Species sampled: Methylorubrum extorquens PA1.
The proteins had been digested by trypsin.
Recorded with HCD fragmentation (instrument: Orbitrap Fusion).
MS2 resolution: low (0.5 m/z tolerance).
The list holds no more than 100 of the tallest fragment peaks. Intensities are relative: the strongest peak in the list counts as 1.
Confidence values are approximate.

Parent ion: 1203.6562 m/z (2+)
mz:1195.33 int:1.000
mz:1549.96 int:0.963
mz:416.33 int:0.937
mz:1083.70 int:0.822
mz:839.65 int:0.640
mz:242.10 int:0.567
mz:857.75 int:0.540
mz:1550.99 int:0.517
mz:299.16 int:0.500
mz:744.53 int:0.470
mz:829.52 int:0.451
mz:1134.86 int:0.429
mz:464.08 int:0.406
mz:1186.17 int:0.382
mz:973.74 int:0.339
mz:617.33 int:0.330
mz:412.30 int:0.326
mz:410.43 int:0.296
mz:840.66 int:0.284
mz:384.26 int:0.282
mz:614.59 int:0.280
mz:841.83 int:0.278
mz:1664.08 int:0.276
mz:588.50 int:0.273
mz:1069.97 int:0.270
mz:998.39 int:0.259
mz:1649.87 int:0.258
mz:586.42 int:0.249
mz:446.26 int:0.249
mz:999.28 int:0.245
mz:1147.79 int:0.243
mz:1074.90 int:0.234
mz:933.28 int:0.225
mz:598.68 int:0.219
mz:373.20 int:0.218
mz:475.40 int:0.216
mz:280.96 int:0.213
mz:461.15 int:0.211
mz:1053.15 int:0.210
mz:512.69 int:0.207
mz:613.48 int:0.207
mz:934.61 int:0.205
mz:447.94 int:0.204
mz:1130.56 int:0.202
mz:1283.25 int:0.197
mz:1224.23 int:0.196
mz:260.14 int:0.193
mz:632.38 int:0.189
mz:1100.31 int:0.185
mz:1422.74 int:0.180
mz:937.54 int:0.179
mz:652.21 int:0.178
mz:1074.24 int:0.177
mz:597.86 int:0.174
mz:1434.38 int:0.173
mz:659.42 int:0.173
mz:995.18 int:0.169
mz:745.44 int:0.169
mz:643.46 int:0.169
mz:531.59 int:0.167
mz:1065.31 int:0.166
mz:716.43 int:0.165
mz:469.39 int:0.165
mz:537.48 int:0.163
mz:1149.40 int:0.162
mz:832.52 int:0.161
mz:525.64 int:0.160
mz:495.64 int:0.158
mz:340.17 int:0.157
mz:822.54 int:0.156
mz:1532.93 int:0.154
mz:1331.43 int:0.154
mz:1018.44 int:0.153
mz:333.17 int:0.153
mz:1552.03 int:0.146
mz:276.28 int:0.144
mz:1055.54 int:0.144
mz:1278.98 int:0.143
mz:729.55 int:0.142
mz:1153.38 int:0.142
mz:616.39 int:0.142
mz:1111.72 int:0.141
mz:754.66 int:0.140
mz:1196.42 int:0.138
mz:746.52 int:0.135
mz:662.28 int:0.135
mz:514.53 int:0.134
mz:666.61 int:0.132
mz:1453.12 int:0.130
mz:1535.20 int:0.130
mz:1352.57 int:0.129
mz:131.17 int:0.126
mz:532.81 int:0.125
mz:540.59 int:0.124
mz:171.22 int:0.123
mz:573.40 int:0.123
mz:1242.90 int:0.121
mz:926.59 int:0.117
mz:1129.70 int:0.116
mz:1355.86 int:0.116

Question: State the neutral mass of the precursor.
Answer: The value is 2405.298 Da, the product of (m/z − 1.00728) and 2.

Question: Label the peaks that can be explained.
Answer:
- 260.14: y2
- 416.33: y4
- 531.59: y5
- 973.74: y9
- 1549.96: y14
- 998.39: y19++
- 242.10: b2
- 299.16: b3
- 412.30: b4
- 469.39: b5
- 540.59: b6
- 744.53: b8
- 857.75: b9
- 1649.87: b16
- 1532.93: y14-NH3
- 839.65: b9-H2O
- 937.54: b10-NH3
- 384.26: a4
- 716.43: a8
- 829.52: a9
- 926.59: a10
- 745.44: b8 iso1
- 1550.99: y14 iso1

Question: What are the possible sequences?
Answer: IQGIGAGFIPDNLHTDILDGVLK
Chance of being right: 0.99

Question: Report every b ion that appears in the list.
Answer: b2, b3, b4, b5, b6, b8, b9 and b16.